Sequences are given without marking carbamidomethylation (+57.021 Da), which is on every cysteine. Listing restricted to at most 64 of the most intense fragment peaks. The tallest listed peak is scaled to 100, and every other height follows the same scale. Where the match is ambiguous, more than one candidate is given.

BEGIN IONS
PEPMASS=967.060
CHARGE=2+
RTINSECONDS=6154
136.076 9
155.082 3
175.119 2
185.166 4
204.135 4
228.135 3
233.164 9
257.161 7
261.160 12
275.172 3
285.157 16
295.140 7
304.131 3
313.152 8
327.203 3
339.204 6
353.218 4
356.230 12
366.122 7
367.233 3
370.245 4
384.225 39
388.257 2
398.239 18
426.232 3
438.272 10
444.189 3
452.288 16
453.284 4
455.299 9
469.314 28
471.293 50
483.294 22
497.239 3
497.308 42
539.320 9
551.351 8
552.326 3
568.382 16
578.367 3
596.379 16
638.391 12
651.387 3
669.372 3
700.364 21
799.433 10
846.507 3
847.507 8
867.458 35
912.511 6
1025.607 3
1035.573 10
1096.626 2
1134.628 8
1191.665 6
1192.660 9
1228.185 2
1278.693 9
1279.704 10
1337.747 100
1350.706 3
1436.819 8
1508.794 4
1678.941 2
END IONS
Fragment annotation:
- 204.135: y2
- 471.293: y5
- 700.364: y8
- 799.433: y9
- 912.511: y10
- 1025.607: y11
- 1337.747: y15
- 669.372: y15^2
- 1436.819: y16
- 327.203: b4
- 384.225: b5
- 497.308: b6
- 596.379: b7
- 356.230: y4-H2O
- 578.367: b7-H2O
- 185.166: a2
- 469.314: a6
- 568.382: a7
- 155.082: int(PG)
- 228.135: int(LGG)
- 285.157: int(LGGG)
- 313.152: int(PGSA)
- 367.233: int(GLVP)
- 426.232: int(PGSAI)
- 539.320: int(PGSAIL)
Candidate: VLGGGLVPGSAILVGGDPGIGK
Estimated confidence: 99%
Mods: none
Calculated monoisotopic mass: 1932.1044 Da
Matched intensity: 58%
Bonds covered: 10 of 21
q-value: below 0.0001
Measured neutral mass: 1932.105 Da
Stretches of unproven order: V1-G4, P8-A11, G15-D17, P18-I20, G21-K22

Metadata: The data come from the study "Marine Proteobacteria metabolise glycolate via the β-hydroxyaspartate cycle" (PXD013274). Sampled organism(s): Paracoccus denitrificans PD1222. Experimental condition: strain: PD1222; material: cells; time: mid-exponential phase; extract: SDS lysate, tryptic peptides (SP3). enzyme=trypsin. Spectrometer: Q Exactive.